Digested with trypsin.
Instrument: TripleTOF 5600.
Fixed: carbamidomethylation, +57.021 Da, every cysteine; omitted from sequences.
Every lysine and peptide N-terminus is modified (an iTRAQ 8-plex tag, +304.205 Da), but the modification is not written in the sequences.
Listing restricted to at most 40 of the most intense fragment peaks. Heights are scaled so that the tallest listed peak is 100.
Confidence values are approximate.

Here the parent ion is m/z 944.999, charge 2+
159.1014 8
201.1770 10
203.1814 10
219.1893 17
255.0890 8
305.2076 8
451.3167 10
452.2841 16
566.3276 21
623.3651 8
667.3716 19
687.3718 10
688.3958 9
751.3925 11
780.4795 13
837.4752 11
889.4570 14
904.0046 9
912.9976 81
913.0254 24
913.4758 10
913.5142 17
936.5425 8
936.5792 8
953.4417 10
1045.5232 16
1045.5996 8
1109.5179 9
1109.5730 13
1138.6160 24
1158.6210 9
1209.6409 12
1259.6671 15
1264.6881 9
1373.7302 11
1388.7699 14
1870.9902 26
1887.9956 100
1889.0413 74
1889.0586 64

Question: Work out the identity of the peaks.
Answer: 912.9976 (parent-CH4SO++); 1138.6160 (b8+); 566.3276 (b2+); 667.3716 (b3+); 1045.5232 (y11-CH4SO+); 452.2841 (b1+); 1259.6671 (y13-CH4SO+); 1209.6409 (b9+); 837.4752 (b5+); 953.4417 (y9+); 1109.5179 (y11+); 936.5425 (b6+)

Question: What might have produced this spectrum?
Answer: FNTIGVSDAISM[Oxidation]GTR - very high

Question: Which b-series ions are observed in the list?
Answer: b1, b2, b3, b5, b6, b8 and b9.

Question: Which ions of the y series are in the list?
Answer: y9 and y11.